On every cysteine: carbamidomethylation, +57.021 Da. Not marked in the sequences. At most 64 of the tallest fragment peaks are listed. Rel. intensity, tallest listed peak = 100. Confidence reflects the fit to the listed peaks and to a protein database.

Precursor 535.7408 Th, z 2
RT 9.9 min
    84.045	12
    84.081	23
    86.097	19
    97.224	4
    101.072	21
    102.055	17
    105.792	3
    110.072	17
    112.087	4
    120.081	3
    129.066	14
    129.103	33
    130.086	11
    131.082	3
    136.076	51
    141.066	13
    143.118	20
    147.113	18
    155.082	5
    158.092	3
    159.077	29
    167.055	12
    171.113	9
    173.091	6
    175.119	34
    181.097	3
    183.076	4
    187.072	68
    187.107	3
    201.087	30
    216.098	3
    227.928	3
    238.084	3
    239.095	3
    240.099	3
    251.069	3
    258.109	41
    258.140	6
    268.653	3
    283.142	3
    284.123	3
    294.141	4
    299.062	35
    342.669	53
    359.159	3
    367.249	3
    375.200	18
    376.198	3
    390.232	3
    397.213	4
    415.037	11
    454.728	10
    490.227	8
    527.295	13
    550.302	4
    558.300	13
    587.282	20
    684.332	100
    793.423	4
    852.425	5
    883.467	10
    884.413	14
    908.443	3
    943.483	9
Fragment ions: 175.119 y1 +R; 375.200 y3 +AE; 490.227 y4 +D; 587.282 y5 +P; 294.141 y5(2+); 684.332 y6 +P; 342.669 y6(2+); 884.413 y8 +AE; 187.072 b2 +GE; 258.109 b3 +A; 158.092 y1-17; 240.099 b3-18; 159.077 a2; 173.091 int. EA-28; 183.076 int. EA-18; 201.087 int. EA; 284.123 int. PDA; 84.045 imm. E-18; 102.055 imm. E; 112.087 imm. R-17
Shortlist: {"GEAEPPDAER": "99%"}
PTMs: none
Chemical formula: C43H67N13O19
Calculated mass: 1069.4676 Da
Mass error: -0.5 ppm
Intensity explained: 51%
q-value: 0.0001
Protein: YchJ-like middle NTF2-like domain-containing protein (MXAN_6515, Q1CY85)
Residues: 25-34
Order not shown by the fragments: G1-E2, A8-E9

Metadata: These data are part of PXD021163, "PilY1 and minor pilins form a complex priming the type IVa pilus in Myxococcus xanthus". Sample origin: Myxococcus xanthus DK 1622. The sample: strain: DK1622 derivative. enzyme=trypsin. Acquisition instrument: Q Exactive.